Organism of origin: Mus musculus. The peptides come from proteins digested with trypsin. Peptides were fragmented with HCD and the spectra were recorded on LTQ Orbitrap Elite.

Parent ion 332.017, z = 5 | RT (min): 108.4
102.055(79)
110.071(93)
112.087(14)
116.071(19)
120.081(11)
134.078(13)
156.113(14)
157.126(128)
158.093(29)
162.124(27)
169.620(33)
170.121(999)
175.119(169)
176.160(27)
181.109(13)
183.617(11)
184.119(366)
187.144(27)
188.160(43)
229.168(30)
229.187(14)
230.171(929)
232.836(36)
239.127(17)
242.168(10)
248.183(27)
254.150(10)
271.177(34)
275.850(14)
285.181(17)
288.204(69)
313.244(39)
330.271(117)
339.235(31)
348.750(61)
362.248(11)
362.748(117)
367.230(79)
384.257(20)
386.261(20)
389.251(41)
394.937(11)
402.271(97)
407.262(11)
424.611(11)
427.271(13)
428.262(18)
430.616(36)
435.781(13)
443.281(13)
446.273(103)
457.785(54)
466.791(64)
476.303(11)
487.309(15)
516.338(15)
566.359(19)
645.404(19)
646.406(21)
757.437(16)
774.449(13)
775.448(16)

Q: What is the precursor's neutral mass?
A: 1655.049 Da = 5 × (m/z − 1.00728).

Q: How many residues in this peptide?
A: It has 8 residues.

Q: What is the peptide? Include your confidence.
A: [TMT6plex]-HK[TMT6plex]EK[TMT6plex]GTIR (99%)

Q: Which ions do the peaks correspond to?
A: 175.12 y1; 288.20 y2; 389.25 y3; 446.27 y4; 402.27 y5(2+); 466.79 y6(2+); 430.62 y7(3+); 367.23 b1; 184.12 b1(2+); 362.75 b2(2+); 242.17 b2(3+); 427.27 b3(2+); 285.18 b3(3+); 158.09 y1-17; 271.18 y2-17; 428.26 y4-18; 457.79 y6-18(2+); 339.24 a1; 516.34 internal-K[TMT6plex]GT; 102.06 immonium E; 110.07 immonium H; 112.09 immonium R-17; 230.17 intact tag

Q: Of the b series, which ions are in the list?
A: b1, b2 and b3.